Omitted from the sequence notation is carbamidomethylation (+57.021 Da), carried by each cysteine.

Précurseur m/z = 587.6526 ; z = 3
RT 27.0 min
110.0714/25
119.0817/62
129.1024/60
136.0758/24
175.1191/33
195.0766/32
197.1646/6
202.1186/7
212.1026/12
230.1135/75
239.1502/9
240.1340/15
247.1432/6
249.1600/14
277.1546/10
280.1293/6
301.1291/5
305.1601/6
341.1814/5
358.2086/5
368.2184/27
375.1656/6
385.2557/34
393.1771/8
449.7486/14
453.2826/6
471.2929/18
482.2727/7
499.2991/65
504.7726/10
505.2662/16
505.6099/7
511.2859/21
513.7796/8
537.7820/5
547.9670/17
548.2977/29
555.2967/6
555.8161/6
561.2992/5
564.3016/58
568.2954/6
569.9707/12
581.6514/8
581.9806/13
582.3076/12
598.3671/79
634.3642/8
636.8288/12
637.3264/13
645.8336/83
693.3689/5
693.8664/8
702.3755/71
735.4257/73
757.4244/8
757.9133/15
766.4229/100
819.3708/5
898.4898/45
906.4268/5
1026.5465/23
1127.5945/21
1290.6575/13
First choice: TQKLYTQYHVNPLR
Est. probability: 0.99
Other candidates: none
Modified residues: none
Chemical formula: C80H125N23O22
Monoisotopic mass: 1759.9370 Da
Fragment assignments: 110.07 imm H, 136.08 imm Y, 175.12 y1, 202.12 a2, 212.10 b2-H2O, 230.11 b2, 249.16 int LY-CO, 277.15 int LY, 301.13 int YH, 341.18 b3-NH3, 358.21 b3, 368.22 y6++, 375.17 int YTQ-H2O, 385.26 y3, 393.18 int YTQ, 449.75 y7++, 453.28 b4-H2O, 471.29 b4, 482.27 y4-NH3, 499.30 y4, 505.27 y8-NH3++, 511.29 y12+++, 513.78 y8++, 555.30 y9-H2O++, 564.30 y9++, 581.65 p-H2O+++, 581.98 p-NH3+++, 598.37 y5, 636.83 y10-H2O++, 637.33 y10-NH3++, 645.83 y10++, 693.37 y11-H2O++, 693.87 y11-NH3++, 702.38 y11++, 735.43 y6, 757.42 y12-H2O++, 757.91 y12-NH3++, 766.42 y12++, 898.49 y7, 1026.55 y8, 1127.59 y9, 1290.66 y10

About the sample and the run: Recorded for this sample: run type: standard. MS/MS fragmentation: HCD. The sample consists of synthetic peptides.